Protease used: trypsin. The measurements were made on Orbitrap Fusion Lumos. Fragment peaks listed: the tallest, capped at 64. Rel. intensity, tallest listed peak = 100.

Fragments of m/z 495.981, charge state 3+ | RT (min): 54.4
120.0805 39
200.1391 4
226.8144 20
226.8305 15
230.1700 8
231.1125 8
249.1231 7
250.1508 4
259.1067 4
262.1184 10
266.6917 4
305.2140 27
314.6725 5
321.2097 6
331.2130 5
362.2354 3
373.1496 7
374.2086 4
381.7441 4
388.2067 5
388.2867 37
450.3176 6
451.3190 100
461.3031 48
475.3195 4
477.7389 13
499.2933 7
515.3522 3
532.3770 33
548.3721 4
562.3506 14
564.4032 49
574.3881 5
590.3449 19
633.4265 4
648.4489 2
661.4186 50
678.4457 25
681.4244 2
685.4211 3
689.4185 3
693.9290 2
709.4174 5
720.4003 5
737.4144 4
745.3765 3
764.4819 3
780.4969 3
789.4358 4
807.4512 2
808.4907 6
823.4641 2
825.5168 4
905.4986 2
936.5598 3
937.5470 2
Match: VK(tmtpro)EFNLK(tmtpro)
Conf.: high, 99%
Also possible: -
Mods: a TMTpro tag on K2 and a TMTpro tag on K7; Formula: C57[13C]14H118N12[15N]4O17; Explained intensity: 58%; Backbone bonds with an ion: 6 of 6; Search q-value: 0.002; Taxon: Bdellovibrio bacteriovorus; Residues whose order the peaks leave open: none
Peak annotations:
* 120.08 = Imm-F
* 262.12 = internal FN
* 266.69 = b2++
* 305.21 = cleaved tag
* 331.21 = b3++
* 451.32 = y1+
* 515.35 = b2-NH3+
* 532.38 = b2+
* 562.35 = internal K(tmtpro)E
* 564.40 = y2+
* 633.43 = a3+
* 661.42 = b3+
* 678.45 = y3+
* 685.42 = y6-NH3++
* 693.93 = y6++
* 709.42 = internal K(tmtpro)EF
* 780.50 = a4+
* 808.49 = b4+
* 823.46 = internal K(tmtpro)EFN
* 825.52 = y4+
* 905.50 = b5-NH3+